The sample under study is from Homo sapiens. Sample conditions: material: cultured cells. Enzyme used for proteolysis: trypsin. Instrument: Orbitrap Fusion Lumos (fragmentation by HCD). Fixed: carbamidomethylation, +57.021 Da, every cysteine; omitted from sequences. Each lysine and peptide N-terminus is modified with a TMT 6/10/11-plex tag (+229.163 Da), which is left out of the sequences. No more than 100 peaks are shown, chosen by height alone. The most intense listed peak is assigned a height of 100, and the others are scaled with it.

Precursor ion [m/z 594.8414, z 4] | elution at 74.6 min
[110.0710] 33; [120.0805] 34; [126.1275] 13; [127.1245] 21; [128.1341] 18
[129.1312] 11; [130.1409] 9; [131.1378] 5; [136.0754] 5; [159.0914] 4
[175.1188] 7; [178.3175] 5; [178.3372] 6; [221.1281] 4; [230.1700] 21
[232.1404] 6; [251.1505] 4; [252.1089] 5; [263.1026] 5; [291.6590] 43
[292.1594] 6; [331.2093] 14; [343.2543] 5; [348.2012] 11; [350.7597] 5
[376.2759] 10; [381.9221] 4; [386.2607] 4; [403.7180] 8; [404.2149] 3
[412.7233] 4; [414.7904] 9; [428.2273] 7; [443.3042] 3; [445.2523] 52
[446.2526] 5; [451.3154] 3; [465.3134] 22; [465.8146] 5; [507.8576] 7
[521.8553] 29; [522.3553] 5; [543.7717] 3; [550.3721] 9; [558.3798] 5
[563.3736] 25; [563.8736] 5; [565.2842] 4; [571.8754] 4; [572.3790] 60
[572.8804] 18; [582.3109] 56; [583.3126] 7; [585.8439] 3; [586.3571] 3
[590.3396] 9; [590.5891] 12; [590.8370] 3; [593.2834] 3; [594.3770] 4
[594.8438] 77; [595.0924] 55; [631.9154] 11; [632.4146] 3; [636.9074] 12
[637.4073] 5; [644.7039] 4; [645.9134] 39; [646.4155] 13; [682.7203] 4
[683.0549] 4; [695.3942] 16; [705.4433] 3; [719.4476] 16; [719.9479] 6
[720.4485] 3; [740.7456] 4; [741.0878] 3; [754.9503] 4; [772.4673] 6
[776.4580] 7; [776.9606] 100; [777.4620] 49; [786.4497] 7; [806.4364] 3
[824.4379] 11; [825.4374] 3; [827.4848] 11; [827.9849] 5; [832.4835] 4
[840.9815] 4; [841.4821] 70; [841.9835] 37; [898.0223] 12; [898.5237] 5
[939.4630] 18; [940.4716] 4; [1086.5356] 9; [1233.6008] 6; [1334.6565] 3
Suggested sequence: LKQTLTFFDELHNVGR
Posterior probability: 99%
Modifications: only the fixed ones | Elemental formula: C103[13C]8H176N26[15N]2O29 | Bonds covered: 15 of 15 | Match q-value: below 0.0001 | From protein: Protein MIS12 homolog (MIS12, Q9H081) | Residues: 152-167 | Protein's organism: Homo sapiens | Neutral mass: 2375.336 Da | Residues whose order the peaks leave open: none
Identified fragments: [(110.0710, "H immonium"), (120.0805, "F immonium"), (126.1275, "tag reporter"), (127.1245, "tag reporter"), (128.1341, "tag reporter"), (129.1312, "tag reporter"), (130.1409, "tag reporter"), (131.1378, "tag reporter"), (175.1188, "y1"), (230.1700, "whole tag"), (232.1404, "y2"), (251.1505, "internal-LH"), (252.1089, "internal-HN"), (263.1026, "internal-FD"), (291.6590, "y5 2+"), (292.1594, "y5 2+ iso1"), (331.2093, "y3"), (343.2543, "b1"), (348.2012, "y6 2+"), (350.7597, "b2 2+"), (403.7180, "y7-H2O 2+"), (412.7233, "y7 2+"), (414.7904, "b3 2+"), (428.2273, "y4-NH3"), (445.2523, "y4"), (446.2526, "y4 iso1"), (465.3134, "b4 2+"), (465.8146, "b4 2+ iso1"), (521.8553, "b5 2+"), (522.3553, "b5 2+ iso1"), (543.7717, "y9 2+"), (563.3736, "b6-H2O 2+"), (563.8736, "b6-H2O 2+ iso1"), (565.2842, "y5-NH3"), (572.3790, "b6 2+"), (572.8804, "b6 2+ iso1"), (582.3109, "y5"), (583.3126, "y5 iso1"), (590.3396, "precursor-H2O 4+"), (590.5891, "precursor-NH3 4+"), (590.8370, "precursor-NH3 4+ iso1"), (594.8438, "precursor 4+"), (595.0924, "precursor 4+ iso1"), (636.9074, "b7-H2O 2+"), (637.4073, "b7-H2O 2+ iso1"), (644.7039, "b12 3+"), (645.9134, "b7 2+"), (646.4155, "b7 2+ iso1"), (682.7203, "b13 3+"), (683.0549, "b13 3+ iso1"), (695.3942, "y6"), (719.4476, "b8 2+"), (719.9479, "b8 2+ iso1"), (720.4485, "b8 2+ iso2"), (776.9606, "b9 2+"), (777.4620, "b9 2+ iso1"), (824.4379, "y7"), (825.4374, "y7 iso1"), (832.4835, "b10-H2O 2+"), (841.4821, "b10 2+"), (841.9835, "b10 2+ iso1"), (898.0223, "b11 2+"), (898.5237, "b11 2+ iso1"), (939.4630, "y8"), (940.4716, "y8 iso1"), (1086.5356, "y9"), (1233.6008, "y10"), (1334.6565, "y11")]